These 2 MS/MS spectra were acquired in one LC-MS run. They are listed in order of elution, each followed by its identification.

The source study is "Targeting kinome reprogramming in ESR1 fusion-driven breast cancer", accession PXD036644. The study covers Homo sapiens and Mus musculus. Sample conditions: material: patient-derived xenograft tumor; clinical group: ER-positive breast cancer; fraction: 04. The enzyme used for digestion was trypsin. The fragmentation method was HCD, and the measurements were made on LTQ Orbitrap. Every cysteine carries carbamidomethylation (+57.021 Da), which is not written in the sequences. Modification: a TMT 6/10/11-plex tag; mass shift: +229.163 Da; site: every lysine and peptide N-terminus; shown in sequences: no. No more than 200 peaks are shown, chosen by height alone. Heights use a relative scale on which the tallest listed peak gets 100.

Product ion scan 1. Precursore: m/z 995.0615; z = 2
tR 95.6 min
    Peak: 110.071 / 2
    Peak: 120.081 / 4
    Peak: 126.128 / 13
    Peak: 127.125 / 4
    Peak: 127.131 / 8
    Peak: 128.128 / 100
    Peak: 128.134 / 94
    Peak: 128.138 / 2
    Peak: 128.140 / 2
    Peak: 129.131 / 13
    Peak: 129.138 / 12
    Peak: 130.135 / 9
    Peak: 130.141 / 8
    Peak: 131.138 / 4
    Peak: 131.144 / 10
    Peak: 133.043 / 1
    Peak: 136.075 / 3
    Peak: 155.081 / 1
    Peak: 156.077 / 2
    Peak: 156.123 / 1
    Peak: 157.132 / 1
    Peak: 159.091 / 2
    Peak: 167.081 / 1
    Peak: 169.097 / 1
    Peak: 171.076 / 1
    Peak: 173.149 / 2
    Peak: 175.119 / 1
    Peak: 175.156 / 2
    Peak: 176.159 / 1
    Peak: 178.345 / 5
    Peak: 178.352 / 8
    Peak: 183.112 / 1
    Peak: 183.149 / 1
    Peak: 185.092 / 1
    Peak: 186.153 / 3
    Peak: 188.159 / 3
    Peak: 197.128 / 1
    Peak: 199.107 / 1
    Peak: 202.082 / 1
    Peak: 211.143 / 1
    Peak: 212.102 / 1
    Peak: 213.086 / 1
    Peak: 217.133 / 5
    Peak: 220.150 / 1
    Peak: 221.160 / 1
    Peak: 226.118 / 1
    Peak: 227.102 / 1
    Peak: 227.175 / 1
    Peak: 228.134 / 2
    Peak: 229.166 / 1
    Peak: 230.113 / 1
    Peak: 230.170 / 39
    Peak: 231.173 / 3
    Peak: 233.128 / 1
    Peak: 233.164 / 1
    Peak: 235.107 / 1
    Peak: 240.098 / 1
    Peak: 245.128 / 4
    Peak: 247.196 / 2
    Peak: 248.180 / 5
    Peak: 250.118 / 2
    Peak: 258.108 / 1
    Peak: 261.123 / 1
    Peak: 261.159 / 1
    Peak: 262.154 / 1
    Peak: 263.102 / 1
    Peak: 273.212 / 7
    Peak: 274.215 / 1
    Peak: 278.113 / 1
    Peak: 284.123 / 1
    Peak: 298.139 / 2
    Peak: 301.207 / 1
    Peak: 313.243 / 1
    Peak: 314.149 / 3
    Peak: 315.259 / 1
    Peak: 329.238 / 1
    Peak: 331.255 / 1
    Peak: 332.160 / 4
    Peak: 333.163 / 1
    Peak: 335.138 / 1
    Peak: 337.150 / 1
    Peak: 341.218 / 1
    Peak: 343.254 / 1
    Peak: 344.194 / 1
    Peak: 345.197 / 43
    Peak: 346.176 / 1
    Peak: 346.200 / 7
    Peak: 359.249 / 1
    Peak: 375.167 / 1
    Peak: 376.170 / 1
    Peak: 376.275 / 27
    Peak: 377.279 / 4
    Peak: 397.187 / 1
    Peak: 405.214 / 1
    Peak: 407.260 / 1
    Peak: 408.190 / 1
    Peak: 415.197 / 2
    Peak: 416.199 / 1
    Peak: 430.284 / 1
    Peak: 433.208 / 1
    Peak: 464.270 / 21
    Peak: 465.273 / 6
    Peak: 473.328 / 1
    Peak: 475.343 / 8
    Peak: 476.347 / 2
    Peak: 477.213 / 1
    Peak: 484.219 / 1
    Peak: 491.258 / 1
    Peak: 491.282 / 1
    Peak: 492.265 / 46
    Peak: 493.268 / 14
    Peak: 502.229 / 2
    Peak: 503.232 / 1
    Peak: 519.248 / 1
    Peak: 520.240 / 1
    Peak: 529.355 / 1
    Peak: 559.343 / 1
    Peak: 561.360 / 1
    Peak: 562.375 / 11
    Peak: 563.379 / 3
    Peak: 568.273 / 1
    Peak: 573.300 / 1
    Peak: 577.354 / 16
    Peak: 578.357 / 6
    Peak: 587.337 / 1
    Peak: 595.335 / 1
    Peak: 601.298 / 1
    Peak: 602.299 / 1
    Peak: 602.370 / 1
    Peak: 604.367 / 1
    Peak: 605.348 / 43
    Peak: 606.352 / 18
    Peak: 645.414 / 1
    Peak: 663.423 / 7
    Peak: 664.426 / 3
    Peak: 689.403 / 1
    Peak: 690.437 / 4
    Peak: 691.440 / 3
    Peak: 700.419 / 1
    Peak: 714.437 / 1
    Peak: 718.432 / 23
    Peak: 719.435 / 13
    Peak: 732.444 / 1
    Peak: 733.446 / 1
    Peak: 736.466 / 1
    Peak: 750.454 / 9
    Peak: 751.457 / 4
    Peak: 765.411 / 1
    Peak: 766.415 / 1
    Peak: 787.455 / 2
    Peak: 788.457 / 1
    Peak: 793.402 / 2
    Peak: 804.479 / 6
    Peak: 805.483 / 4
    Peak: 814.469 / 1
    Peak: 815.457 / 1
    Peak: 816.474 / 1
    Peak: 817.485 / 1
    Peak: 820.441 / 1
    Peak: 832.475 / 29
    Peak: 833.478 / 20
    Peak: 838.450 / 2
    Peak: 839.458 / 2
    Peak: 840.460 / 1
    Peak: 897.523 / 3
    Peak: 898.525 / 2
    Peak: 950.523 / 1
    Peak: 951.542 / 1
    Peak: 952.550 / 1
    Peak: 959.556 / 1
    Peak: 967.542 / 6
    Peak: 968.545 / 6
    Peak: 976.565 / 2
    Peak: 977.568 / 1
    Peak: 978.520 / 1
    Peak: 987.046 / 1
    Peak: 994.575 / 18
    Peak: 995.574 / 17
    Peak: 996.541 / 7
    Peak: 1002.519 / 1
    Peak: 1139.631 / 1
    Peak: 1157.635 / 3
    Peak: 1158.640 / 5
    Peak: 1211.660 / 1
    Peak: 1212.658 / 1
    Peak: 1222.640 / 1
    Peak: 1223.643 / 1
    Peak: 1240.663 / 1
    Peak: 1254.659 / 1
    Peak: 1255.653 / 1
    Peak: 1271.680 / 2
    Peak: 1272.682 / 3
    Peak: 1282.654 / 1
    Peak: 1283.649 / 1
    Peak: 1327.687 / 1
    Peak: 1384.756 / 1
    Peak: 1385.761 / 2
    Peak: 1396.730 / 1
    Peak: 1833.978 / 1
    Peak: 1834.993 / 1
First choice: DFLLNYPFSTSVK
Chance of being right: 90%
Other candidates: none in contention
Monoisotopic mass: 1988.1025 Da
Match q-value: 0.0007
Ion assignments: y1 +K = 376.275, y2 +V = 475.343, y3 +S = 562.375, y4 +T = 663.423, y5 +S = 750.454, y6 +F = 897.523, y8 +YP = 1157.635, y9 +N = 1271.680, y10 +L = 1384.756, b1 +D = 345.197, b2 +F = 492.265, b3 +L = 605.348, b4 +L = 718.432, b5 +N = 832.475, y1-17 = 359.249, y4-18 = 645.414, y5-18 = 732.444, y7-18 = 976.565, y8-18 = 1139.631, y9-17 = 1254.659, b3-18 = 587.337, b4-18 = 700.419, b5-18 = 814.469, b6-17 = 978.520, b8-17 = 1222.640, a2 = 464.270, a3 = 577.354, a4 = 690.437, a5 = 804.479, internal PF-28 = 217.133, internal LL = 227.175, internal LN = 228.134, internal YP-28 = 233.128, internal FL-28 = 233.164, internal FS = 235.107, internal PF = 245.128, internal NY-28 = 250.118, internal YP = 261.123, internal FL = 261.159, internal NY = 278.113, internal PFS-18 = 314.149, internal PFS = 332.160, internal LLN = 341.218, internal NYP = 375.167, internal YPF = 408.190, internal PFST = 433.208, internal PFSTS = 520.240, immonium F = 120.081, immonium Y = 136.075, tag ion = 230.170, reporter ion = 126.128, reporter ion = 127.125, reporter ion = 127.131, reporter ion = 128.128, reporter ion = 128.134, reporter ion = 128.138, reporter ion = 128.140, reporter ion = 129.131, reporter ion = 129.138, reporter ion = 130.135, reporter ion = 130.141, reporter ion = 131.138, reporter ion = 131.144, tag ion iso1 = 231.173, internal PFS iso1 = 333.163, b1 iso1 = 346.200, y1 iso1 = 377.279, a2 iso1 = 465.273, y2 iso1 = 476.347, b2 iso1 = 493.268, y3 iso1 = 563.379, a3 iso1 = 578.357, b3 iso1 = 606.352, y4 iso1 = 664.426, a4 iso1 = 691.440, b4 iso1 = 719.435, y5-18 iso1 = 733.446, y5 iso1 = 751.457, a5 iso1 = 805.483, b5 iso1 = 833.478, y6 iso1 = 898.525, y7-18 iso1 = 977.568, y8 iso1 = 1158.640, b8-17 iso1 = 1223.643, y9-17 iso1 = 1255.653, y9 iso1 = 1272.682, y10 iso1 = 1385.761

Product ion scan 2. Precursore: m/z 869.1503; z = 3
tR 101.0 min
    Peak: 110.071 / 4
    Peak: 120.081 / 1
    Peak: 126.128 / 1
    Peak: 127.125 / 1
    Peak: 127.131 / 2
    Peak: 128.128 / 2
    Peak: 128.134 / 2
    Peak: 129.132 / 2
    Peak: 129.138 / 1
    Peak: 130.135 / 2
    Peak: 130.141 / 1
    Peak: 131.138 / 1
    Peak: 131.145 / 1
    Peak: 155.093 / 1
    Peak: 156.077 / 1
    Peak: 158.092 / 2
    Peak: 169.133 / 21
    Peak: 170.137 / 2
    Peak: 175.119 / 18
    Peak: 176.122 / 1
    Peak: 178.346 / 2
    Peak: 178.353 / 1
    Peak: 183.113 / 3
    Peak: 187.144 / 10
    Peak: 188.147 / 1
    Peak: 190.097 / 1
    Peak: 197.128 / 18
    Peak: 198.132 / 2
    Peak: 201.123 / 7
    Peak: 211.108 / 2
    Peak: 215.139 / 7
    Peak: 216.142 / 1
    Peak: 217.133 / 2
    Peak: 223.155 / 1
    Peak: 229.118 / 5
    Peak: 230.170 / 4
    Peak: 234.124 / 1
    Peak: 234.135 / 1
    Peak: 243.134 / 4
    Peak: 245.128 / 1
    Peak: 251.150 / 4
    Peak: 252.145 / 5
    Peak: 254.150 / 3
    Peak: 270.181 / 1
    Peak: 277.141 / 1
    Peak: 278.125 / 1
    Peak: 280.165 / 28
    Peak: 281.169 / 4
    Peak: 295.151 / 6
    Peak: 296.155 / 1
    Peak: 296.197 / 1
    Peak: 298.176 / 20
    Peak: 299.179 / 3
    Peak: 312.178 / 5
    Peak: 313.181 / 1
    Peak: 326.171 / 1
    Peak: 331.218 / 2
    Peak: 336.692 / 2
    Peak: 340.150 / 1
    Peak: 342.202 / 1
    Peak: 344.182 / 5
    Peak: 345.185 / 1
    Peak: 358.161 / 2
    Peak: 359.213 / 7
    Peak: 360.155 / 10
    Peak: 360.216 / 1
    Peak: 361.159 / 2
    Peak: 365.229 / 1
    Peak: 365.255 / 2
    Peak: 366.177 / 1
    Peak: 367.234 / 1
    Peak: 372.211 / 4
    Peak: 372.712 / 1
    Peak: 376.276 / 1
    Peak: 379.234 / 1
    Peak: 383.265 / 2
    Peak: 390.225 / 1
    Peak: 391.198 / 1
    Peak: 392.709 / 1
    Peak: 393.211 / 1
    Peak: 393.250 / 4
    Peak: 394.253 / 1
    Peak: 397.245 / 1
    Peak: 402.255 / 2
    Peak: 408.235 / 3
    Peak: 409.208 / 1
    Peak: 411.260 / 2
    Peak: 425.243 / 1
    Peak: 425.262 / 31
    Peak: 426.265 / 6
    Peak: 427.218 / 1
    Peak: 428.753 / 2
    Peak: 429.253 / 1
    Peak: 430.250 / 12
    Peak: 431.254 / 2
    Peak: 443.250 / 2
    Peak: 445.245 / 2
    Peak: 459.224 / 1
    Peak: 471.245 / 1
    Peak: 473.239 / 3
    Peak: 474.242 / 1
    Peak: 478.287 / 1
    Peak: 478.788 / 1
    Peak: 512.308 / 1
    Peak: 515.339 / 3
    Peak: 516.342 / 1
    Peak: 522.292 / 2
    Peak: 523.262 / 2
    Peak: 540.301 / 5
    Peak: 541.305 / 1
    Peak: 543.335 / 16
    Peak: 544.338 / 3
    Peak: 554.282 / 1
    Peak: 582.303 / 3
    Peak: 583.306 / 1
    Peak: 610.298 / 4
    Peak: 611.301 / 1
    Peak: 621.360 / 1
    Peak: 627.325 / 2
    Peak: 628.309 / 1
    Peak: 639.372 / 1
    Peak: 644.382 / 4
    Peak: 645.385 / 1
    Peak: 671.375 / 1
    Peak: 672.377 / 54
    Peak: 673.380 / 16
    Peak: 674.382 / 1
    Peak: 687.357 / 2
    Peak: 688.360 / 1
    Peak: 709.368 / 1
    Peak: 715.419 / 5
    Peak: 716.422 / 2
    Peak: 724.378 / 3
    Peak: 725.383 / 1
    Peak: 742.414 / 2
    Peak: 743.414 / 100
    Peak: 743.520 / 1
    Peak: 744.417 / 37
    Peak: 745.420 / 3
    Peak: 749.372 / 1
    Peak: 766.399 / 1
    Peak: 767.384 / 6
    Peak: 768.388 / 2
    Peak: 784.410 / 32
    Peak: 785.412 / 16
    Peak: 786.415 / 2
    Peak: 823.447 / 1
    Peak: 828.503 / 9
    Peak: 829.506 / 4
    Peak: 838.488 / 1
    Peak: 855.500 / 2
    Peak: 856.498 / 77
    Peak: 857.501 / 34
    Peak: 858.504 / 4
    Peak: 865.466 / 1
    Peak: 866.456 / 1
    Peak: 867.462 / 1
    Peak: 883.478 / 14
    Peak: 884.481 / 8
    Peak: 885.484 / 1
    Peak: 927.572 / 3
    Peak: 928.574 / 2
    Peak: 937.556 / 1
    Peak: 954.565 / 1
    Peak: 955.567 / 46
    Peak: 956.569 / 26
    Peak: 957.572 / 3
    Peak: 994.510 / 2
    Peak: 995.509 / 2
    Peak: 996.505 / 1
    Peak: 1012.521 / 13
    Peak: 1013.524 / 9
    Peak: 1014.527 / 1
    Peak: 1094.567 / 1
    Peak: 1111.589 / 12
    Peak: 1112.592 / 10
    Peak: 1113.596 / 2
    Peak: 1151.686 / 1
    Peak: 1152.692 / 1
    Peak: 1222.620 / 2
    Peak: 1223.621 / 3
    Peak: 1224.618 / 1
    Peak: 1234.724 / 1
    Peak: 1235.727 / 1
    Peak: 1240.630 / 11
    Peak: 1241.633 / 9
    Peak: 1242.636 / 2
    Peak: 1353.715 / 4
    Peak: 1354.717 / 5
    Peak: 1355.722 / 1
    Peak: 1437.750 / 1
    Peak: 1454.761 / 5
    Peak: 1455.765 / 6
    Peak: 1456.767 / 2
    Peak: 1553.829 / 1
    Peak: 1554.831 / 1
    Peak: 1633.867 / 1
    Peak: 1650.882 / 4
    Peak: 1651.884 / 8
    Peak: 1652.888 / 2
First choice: EALEALVPVTIEVEVPFDLHR
Chance of being right: 99%
Other candidates: none in contention
Monoisotopic mass: 2604.4366 Da
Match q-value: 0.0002
Ion assignments: y1 +R = 175.119, y2 +H = 312.178, y3 +L = 425.262, y5 +FD = 687.357, y5(2+) = 344.182, y6 +P = 784.410, y6(2+) = 392.709, y7 +V = 883.478, y8 +E = 1012.521, y9 +V = 1111.589, y10 +E = 1240.630, y11 +I = 1353.715, y12 +T = 1454.761, y13 +V = 1553.829, y14 +P = 1650.882, b1 +E = 359.213, b2 +A = 430.250, b3 +L = 543.335, b4 +E = 672.377, b5 +A = 743.414, b6 +L = 856.498, b7 +V = 955.567, b9 +PV = 1151.686, y1-17 = 158.092, y2-17 = 295.151, y3-17 = 408.235, y4-17 = 523.262, y6-18 = 766.399, y6-17 = 767.384, y7-18 = 865.466, y7-17 = 866.456, y8-18 = 994.510, y9-17 = 1094.567, y10-18 = 1222.620, y14-17 = 1633.867, b6-18 = 838.488, b7-18 = 937.556, b10-18 = 1234.724, a1 = 331.218, a2 = 402.255, a3 = 515.339, a4 = 644.382, a5 = 715.419, a6 = 828.503, a7 = 927.572, internal VP-28 = 169.133, internal VT-18 = 183.113, internal TI-28 = 187.144, internal VP = 197.128, internal VT = 201.123, internal EV-18 = 211.108, internal TI = 215.139, internal PF-28 = 217.133, internal LH-28 = 223.155, internal EV = 229.118, internal LE = 243.134, internal PF = 245.128, internal LH = 251.150, internal PVT-18 = 280.165, internal VPV = 296.197, internal PVT = 298.176, internal EVP = 326.171, internal EVE-18 = 340.150, internal IEV = 342.202, internal EVE = 358.161, internal PFD = 360.155, internal DLH = 366.177, internal VPVT = 397.245, internal PVTI = 411.260, internal VEVP = 425.243, internal VTIE = 443.250, internal VPFD = 459.224, internal IEVE = 471.245, internal EVPF = 473.239, internal PVTIE = 540.301, internal PFDLH = 610.298, internal PVTIEV = 639.372, immonium H = 110.071, immonium F = 120.081, tag ion = 230.170, reporter ion = 126.128, reporter ion = 127.125, reporter ion = 127.131, reporter ion = 128.128, reporter ion = 128.134, reporter ion = 129.132, reporter ion = 129.138, reporter ion = 130.135, reporter ion = 130.141, reporter ion = 131.138, reporter ion = 131.145, internal VP-28 iso1 = 170.137, y1 iso1 = 176.122, internal TI-28 iso1 = 188.147, internal VP iso1 = 198.132, internal TI iso1 = 216.142, internal PVT-18 iso1 = 281.169, y2-17 iso1 = 296.155, internal PVT iso1 = 299.179, y2 iso1 = 313.181, b1 iso1 = 360.216, internal PFD iso1 = 361.159, y6(2+) iso1 = 393.211, y3 iso1 = 426.265, b2 iso1 = 431.254, internal EVPF iso1 = 474.242, a3 iso1 = 516.342, internal PVTIE iso1 = 541.305, b3 iso1 = 544.338, internal PFDLH iso1 = 611.301, a4 iso1 = 645.385, b4 iso1 = 673.380, b4 iso2 = 674.382, y5 iso1 = 688.360, a5 iso1 = 716.422, b5 iso1 = 744.417, b5 iso2 = 745.420, y6-17 iso1 = 768.388, y6 iso1 = 785.412, y6 iso2 = 786.415, a6 iso1 = 829.506, b6 iso1 = 857.501, b6 iso2 = 858.504, y7-17 iso1 = 867.462, y7 iso1 = 884.481, y7 iso2 = 885.484, a7 iso1 = 928.574, b7 iso1 = 956.569, b7 iso2 = 957.572, y8-18 iso1 = 995.509, y8-18 iso2 = 996.505, y8 iso1 = 1013.524, y8 iso2 = 1014.527, y9 iso1 = 1112.592, y9 iso2 = 1113.596, b9 iso1 = 1152.692, y10-18 iso1 = 1223.621, y10-18 iso2 = 1224.618, b10-18 iso1 = 1235.727, y10 iso1 = 1241.633, y10 iso2 = 1242.636, y11 iso1 = 1354.717, y11 iso2 = 1355.722, y12 iso1 = 1455.765, y12 iso2 = 1456.767, y13 iso1 = 1554.831, y14 iso1 = 1651.884, y14 iso2 = 1652.888